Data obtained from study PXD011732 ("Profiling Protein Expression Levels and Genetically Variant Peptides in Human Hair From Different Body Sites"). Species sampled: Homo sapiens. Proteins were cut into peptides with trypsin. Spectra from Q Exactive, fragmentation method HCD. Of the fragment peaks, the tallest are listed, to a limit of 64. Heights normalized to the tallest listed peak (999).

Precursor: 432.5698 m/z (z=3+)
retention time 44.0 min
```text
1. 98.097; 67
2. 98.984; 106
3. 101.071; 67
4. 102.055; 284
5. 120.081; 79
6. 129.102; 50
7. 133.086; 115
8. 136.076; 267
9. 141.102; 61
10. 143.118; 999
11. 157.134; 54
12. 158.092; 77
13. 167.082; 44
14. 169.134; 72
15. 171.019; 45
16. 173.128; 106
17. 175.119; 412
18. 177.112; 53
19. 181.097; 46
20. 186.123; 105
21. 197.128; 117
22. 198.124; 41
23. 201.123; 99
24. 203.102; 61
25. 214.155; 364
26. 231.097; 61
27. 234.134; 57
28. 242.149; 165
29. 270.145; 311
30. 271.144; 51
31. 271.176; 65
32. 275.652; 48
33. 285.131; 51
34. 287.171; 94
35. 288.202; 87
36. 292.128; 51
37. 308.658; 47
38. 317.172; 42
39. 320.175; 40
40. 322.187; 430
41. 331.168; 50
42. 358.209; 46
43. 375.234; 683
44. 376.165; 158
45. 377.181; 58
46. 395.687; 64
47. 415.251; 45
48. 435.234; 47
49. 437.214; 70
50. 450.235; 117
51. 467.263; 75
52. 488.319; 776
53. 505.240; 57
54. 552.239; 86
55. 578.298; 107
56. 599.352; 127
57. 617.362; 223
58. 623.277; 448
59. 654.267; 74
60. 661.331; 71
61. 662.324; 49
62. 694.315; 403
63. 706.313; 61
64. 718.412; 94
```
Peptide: TK[+57.0215]YQTELSLR
Estimated confidence: 0.45
Also possible: [+57.0215]-TKYQTELSLR (0.30)
Positional isomers that this scan does not fully resolve.
Ions assigned under the best match: 488.32 [y4]; 375.23 [y3]; 175.12 [y1]; 270.15 [b2-NH3]; 102.06 [immonium E]; 136.08 [immonium Y]; 617.36 [y5]; 599.35 [y5-H2O]; 450.24 [b3]; 578.30 [b4]; 718.41 [y6]; 287.17 [b2]; 288.20 [y2]; 158.09 [y1-NH3]; 661.33 [b5-H2O]; 101.07 [immonium Q]; 271.18 [y2-NH3]; 395.69 [b6-H2O++]; 331.17 [b5-H2O++]; 358.21 [y3-NH3]